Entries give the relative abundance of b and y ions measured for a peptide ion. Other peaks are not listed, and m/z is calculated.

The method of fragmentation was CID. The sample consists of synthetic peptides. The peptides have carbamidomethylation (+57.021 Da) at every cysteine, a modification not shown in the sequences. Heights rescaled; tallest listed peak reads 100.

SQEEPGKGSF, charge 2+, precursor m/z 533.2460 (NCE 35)
900.406:19 b9 / 850.394:66 y8 / 813.374:4 b8 / 756.352:11 b7 / 721.352:28 y7
628.257:2 b6 / 592.309:100 y6 / 571.236:1 b5 / 495.256:4 y5 / 489.730:5 y9++
474.183:57 b4 / 450.707:6 b9++ / 438.235:3 y4 / 425.701:2 y8++ / 345.140:18 b3
310.140:6 y3 / 296.658:3 y6++ / 253.118:3 y2 / 216.098:40 b2 / 166.086:7 y1

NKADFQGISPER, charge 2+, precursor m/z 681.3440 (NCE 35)
1187.569:14 b11 / 1119.543:100 y10 / 1058.526:2 b10 / 1048.506:71 y9 / 961.474:15 b9
933.479:59 y8 / 874.442:44 b8 / 786.410:56 y7 / 761.358:5 b7 / 704.336:14 b6
658.352:64 y6 / 624.323:40 y11++ / 601.330:11 y5 / 594.288:4 b11++ / 576.278:16 b5
560.275:4 y10++ / 529.767:3 b10++ / 524.757:2 y9++ / 488.246:72 y4 / 481.241:1 b9++
467.243:1 y8++ / 429.209:22 b4 / 401.214:23 y3 / 393.709:2 y7++ / 381.182:1 b7++
329.680:4 y6++ / 314.182:14 b3 / 304.162:4 y2 / 243.145:10 b2

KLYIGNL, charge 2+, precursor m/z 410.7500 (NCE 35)
692.398:2 y6 / 689.398:68 b6 / 579.314:23 y5 / 575.355:10 b5 / 518.334:100 b4
416.250:14 y4 / 405.250:30 b3 / 345.203:9 b6++ / 303.166:63 y3 / 288.181:1 b5++
246.145:10 y2 / 242.186:17 b2 / 132.102:10 y1

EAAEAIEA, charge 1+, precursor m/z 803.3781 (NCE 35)
714.330:100 b7 / 603.298:4 y6 / 585.288:100 b6 / 532.261:4 y5 / 472.204:21 b5
403.219:2 y4 / 401.167:4 b4 / 272.124:6 b3

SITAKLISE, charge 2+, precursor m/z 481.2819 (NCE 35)
814.503:11 b8 / 761.440:100 y7 / 727.471:35 b7 / 660.393:10 y6 / 614.387:2 b6
589.356:5 y5 / 501.303:2 b5 / 461.261:5 y4 / 437.766:3 y8++ / 407.755:3 b8++
381.224:9 y7++ / 373.208:3 b4 / 364.239:2 b7++ / 348.177:7 y3 / 330.700:1 y6++
302.171:6 b3 / 235.092:26 y2 / 201.123:26 b2 / 148.060:5 y1

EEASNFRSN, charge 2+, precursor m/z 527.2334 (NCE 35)
921.406:2 b8 / 834.374:4 b7 / 795.374:47 y7 / 724.337:49 y6 / 678.273:4 b6
637.305:53 y5 / 523.262:16 y4 / 462.712:7 y8++ / 461.207:4 b8++ / 417.162:4 b4
398.191:33 y7++ / 376.194:100 y3 / 362.672:9 y6++ / 330.130:4 b3 / 259.092:9 b2
220.093:22 y2

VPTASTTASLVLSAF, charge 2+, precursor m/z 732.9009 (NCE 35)
1228.678:11 b13 / 1141.646:78 b12 / 1028.562:100 b11 / 929.494:33 b10 / 649.392:44 y6
536.308:33 y5 / 437.239:44 y4 / 324.155:22 y3

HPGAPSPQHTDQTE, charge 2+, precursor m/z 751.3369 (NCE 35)
1364.608:5 y13 / 1267.555:83 y12 / 1210.533:7 y11 / 1139.496:12 y10 / 1125.507:6 b11
1042.444:6 y9 / 1010.480:1 b10 / 955.412:7 y8 / 909.433:6 b9 / 772.374:8 b8
730.300:8 y6 / 682.807:100 y13++ / 677.810:23 b13++ / 634.281:2 y12++ / 627.286:23 b12++
605.770:4 y11++ / 593.241:7 y5 / 547.262:2 b6 / 505.744:5 b10++ / 460.230:8 b5
377.167:2 y3 / 363.178:1 b4 / 235.119:19 b2

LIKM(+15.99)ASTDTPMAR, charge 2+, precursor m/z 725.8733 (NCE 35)
1276.628:3 b12 / 1224.571:4 y11 / 1096.476:40 y10 / 977.497:9 b9 / 949.441:38 y9
878.404:32 y8 / 876.450:29 b8 / 791.372:16 y7 / 761.423:2 b7 / 690.324:17 y6
669.331:10 y12++ / 660.375:8 b6 / 612.789:100 y11++ / 575.297:50 y5 / 573.343:7 b5
548.742:2 y10++ / 502.306:9 b4 / 475.224:3 y9++ / 474.249:19 y4 / 439.705:2 y8++
438.728:5 b8++ / 355.270:3 b3

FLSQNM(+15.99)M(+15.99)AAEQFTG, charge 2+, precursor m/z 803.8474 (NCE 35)
1459.619:35 y13 / 1430.608:17 b12 / 1346.535:13 y12 / 1283.539:87 b11 / 1259.503:17 y11
1155.481:100 b10 / 1131.445:26 y10 / 1026.438:91 b9 / 1017.402:22 y9 / 955.401:48 b8
884.364:35 b7 / 870.366:22 y8 / 737.329:48 b6 / 723.331:43 y7 / 652.294:30 y6
590.293:13 b5 / 581.257:43 y5 / 476.250:17 b4 / 452.214:43 y4 / 348.192:9 b3
324.155:22 y3